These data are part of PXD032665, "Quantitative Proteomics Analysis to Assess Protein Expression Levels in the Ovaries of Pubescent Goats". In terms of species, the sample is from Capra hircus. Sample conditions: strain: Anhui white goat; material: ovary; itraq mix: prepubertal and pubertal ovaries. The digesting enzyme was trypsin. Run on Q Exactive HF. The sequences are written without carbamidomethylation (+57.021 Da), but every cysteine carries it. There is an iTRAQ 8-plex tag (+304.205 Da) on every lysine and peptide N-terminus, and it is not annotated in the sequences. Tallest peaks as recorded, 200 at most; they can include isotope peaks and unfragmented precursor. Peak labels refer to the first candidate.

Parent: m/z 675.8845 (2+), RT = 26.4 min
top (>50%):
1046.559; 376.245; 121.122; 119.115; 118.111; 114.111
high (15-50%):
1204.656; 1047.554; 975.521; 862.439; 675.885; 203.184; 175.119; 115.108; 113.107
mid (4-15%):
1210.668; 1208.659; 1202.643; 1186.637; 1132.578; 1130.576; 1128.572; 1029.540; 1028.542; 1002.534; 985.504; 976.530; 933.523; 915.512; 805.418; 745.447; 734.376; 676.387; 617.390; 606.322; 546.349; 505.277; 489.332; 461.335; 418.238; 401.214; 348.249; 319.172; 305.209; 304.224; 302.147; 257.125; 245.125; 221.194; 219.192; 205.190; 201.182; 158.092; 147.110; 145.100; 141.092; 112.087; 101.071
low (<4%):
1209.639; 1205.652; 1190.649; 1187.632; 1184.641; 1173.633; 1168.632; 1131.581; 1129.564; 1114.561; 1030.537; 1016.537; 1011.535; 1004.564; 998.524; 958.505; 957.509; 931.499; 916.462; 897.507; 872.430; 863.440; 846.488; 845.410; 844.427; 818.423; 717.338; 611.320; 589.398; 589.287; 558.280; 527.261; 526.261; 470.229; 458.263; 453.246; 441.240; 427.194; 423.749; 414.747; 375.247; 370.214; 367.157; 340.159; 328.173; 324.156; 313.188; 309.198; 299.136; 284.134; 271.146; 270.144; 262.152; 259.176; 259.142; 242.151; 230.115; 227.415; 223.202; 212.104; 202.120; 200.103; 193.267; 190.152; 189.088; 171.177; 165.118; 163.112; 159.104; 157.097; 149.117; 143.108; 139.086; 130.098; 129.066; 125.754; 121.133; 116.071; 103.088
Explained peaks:
119.115,reporter ion
118.111,reporter ion
121.122,reporter ion
114.111,reporter ion
376.245,b1
115.108,reporter ion
975.521,y10
862.439,y9
113.107,reporter ion
675.885,precursor^2
175.119,y1
546.349,b3
302.147,y3-17
606.322,y6
617.390,b4
489.332,b2
305.209,whole tag
805.418,y8
319.172,y3
734.376,y7
348.249,a1
505.277,y5
158.092,y1-17
745.447,b5
112.087,R-17 immonium
418.238,y4
461.335,a2
976.530,y10 13C
101.071,Q immonium
915.512,b7-18
245.125,y2-17
257.125,GAQ internal
676.387,precursor^2 13C
401.214,y4-17
933.523,b7
863.440,y9 13C
957.509,y10-18
242.151,LGA internal
212.104,QT-18 internal
157.097,VG internal
844.427,y9-18
717.338,y7-17
589.398,a4
589.287,y6-17
230.115,QT internal
262.152,y2
846.488,b6
845.410,y9-17
200.103,AQ internal
958.505,y10-18 13C
129.066,GA internal
189.088,TS internal
Top candidate: ALGAQTSVGSR
Assignment confidence: high
Next best: nothing close
Monoisotopic mass: 1349.7570 Da | Mass error: -1.9 ppm | Bonds covered: 10 of 10 | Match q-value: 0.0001 | Protein: BRISC and BRCA1-A complex member 1 (BABAM1, A0A452G0F2) | Protein positions: 41-51 | Taxon: Capra hircus